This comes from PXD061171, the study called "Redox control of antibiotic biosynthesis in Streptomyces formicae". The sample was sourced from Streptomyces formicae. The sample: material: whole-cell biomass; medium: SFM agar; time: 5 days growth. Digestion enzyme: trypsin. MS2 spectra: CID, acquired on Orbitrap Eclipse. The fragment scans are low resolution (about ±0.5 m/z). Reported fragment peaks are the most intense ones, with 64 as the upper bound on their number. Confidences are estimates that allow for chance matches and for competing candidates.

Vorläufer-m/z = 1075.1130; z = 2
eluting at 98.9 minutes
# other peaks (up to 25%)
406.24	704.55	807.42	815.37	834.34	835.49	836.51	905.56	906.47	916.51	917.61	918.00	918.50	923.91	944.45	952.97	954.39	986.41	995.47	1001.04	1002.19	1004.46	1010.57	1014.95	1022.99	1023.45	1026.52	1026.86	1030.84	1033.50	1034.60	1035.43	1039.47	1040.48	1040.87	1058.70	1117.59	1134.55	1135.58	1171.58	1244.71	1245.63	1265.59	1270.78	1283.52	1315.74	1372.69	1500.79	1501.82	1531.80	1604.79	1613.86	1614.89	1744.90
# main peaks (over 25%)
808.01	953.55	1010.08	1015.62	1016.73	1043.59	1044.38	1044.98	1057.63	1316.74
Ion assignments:
406.24,b1
815.37,b5
834.34,y8
905.56,y9
906.47,y9 13C
916.51,b6
1015.62,b7
1033.50,y11
1117.59,y12-NH3
1134.55,y12
1244.71,b10
1315.74,b11
1316.74,y14-H2O
1372.69,b12
1500.79,b13
1613.86,b14
Peptide call: [+304.2071]-TPVNVTVTGAAGQIGYALL
Match confidence: 0.99
Modified residues: a TMTpro tag on the N-terminus; Chemical formula: C91[13C]7H162N22[15N]2O29; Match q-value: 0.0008; Source protein: Malate dehydrogenase (mdh, A0A291QDZ5); Neutral mass: 2148.211 Da; Stretches of unproven order: P2-V5, G9-A10, G15-L19